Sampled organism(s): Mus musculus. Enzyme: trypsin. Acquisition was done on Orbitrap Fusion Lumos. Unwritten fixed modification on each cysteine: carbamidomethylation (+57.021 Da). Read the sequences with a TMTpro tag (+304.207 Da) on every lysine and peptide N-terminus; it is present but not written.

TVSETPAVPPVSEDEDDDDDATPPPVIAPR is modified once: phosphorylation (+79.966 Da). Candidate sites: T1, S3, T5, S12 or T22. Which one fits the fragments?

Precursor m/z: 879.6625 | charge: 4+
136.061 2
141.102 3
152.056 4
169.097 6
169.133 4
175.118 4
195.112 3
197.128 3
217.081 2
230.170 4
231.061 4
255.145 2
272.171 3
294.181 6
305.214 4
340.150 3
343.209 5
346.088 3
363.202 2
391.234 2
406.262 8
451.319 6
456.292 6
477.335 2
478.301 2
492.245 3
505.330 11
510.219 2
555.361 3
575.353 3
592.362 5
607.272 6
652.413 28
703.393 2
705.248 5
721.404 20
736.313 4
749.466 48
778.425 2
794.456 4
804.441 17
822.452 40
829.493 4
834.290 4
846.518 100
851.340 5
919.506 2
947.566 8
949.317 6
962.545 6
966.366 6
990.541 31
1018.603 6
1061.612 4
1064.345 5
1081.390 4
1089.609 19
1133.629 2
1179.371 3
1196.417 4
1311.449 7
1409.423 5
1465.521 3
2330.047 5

TVSETPAVPPVS(+79.97)EDEDDDDDATPPPVIAPR, modified at S12. There is a fit between b5 at 822.452, b7 at 990.541 and b8 at 1089.609 and S12, and none between b5 at 822.452, b7 at 990.541 and b8 at 1089.609 and T5. Judged by b4 at 721.404, b5 at 822.452 and b7 at 990.541, the fit is to S12 and not to S3. S12, not T22, is consistent with y9 at 947.566, y10 at 1018.603 and y11 at 1133.629.

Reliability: secure, 99%
Peak annotations:
141.102,internal-PA-CO
169.097,internal-PA
169.133,internal-VP-CO
175.118,y1
195.112,internal-PP
197.128,internal-VP
217.081,internal-SE
231.061,internal-DD
255.145,y2-NH3
272.171,y2
294.181,internal-VPP
305.214,cleaved tag
343.209,y3
346.088,internal-DDD
391.234,internal-PPPV
406.262,b1
456.292,y4
477.335,a2
478.301,internal-PPVIA
505.330,b2
555.361,y5
575.353,internal-PPPVIA
592.362,b3
652.413,y6
703.393,b4-H2O
705.248,internal-PPVS(+79.97)ED
721.404,b4
749.466,y7
794.456,a5
804.441,b5-H2O
822.452,b5
829.493,y8-NH3
846.518,y8
919.506,b6
947.566,y9
962.545,a7
990.541,b7
1018.603,y10
1061.612,a8
1089.609,b8
1133.629,y11